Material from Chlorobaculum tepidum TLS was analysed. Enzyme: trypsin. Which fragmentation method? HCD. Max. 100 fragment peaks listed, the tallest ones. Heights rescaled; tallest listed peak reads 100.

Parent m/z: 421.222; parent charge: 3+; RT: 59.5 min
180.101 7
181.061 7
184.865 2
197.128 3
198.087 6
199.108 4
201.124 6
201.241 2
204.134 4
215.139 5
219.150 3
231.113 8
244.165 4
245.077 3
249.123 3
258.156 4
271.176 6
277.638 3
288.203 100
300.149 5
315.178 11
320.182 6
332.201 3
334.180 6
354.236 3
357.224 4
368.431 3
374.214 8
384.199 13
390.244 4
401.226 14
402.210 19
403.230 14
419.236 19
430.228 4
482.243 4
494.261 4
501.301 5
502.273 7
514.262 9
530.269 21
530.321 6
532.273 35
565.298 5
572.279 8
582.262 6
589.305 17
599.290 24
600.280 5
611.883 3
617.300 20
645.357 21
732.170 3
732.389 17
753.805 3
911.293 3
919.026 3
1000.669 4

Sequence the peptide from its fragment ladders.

The precursor at m/z 421.222 with charge 3+ has a neutral mass of 1260.644 Da.

Start at 19.018 (water plus a proton) and follow the y series from the C-terminus:
y2 288.203: +269.185 = maybe L/I + R; order not shown
y3 403.230: +115.027 = D
y4 532.273: +129.043 = E
y5 645.357: +113.084 = L/I
y6 732.389: +87.032 = S
Delta mass, final y ion to intact peptide (MH+): 529.26 = an unresolved gap

b ladder (N-terminus first), start = proton (1.007):
b2 258.156: +257.149 = maybe E + K, or R + T; order not shown
b3 315.178: +57.022 = G
b4 402.210: +87.032 = S
b5 530.269: +128.059 = Q
b6 617.300: +87.031 = S

What the steps support is [gap 257.149]GSQSLED[gap 269.185]; they leave the rest open. I and L are not distinguished.

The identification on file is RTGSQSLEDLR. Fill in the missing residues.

RT accounts for the 257.149 gap (calc. 257.149).
LR accounts for the 269.185 gap (calc. 269.185).
Total: 1260.642 Da calculated, 1260.644 Da from the precursor.

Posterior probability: 99%
Peak labels: 288.203 = y2 | 532.273 = y4 | 599.290 = b6-H2O | 530.269 = b5 | 645.357 = y5 | 617.300 = b6 | 402.210 = b4 | 732.389 = y6 | 589.305 = a6 | 403.230 = y3 | 384.199 = b4-H2O | 315.178 = b3 | 514.262 = y4-H2O | 374.214 = a4 | 502.273 = a5 | 271.176 = y2-NH3 | 201.124 = int. SL | 300.149 = b6-H2O 2+ | 600.280 = b6-NH3 | 258.156 = b2 | 245.077 = int. ED